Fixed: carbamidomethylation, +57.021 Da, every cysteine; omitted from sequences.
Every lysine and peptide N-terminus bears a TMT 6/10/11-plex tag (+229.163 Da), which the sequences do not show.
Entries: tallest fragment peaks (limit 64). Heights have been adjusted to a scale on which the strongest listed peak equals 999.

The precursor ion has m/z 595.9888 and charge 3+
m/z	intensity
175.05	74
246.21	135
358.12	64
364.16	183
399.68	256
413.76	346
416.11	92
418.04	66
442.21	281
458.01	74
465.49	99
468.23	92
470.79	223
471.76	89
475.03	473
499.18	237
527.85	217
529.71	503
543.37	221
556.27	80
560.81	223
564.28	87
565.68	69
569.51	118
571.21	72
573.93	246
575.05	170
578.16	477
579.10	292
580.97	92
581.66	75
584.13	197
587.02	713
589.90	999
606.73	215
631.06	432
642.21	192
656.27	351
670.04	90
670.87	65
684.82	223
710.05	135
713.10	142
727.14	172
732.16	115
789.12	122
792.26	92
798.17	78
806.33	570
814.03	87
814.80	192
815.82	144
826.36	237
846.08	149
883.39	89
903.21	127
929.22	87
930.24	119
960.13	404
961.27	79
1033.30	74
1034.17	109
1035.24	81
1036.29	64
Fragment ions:
y(1): 175.05
a(1): 358.12
b(6)(2+): 364.16
b(7)(2+): 413.76
y(4): 418.04
b(8)(2+): 442.21
y(5)-NH3: 458.01
b(9)(2+): 470.79
y(5): 475.03
b(10)(2+): 499.18
b(11)(2+): 527.85
y(6)-H2O: 556.27
b(4): 571.21
y(6): 573.93
b(12)(2+): 578.16
precursor-H2O(3+): 589.90
b(13)(2+): 606.73
y(7): 631.06
a(5): 642.21
b(14)(2+): 656.27
b(5): 670.04
b(15)(2+): 684.82
b(16)(2+): 713.10
b(6): 727.14
y(8): 732.16
y(9): 789.12
b(18)(2+): 806.33
b(7): 826.36
y(10): 846.08
b(8): 883.39
y(11): 903.21
y(12): 960.13
y(12)+i: 961.27
Call: RGAGVGVGGGGTGVGGGER
Assignment confidence: 99%
Not ruled out: -
Precursor error: +0.1 ppm
Share of listed intensity explained: 62%
Protein match: OTU domain-containing protein 5 (Otud5, Q3U2S4)
Species: Mus musculus
Observed mass: 1784.945 Da
Order not fixed by the main ion series: R1-G4, G17-E18

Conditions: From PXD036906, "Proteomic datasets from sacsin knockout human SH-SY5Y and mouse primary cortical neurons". Species sampled: Mus musculus. For digestion, trypsin was used. Ion dissociation was performed by CID. Fragment tolerance: 0.5 m/z.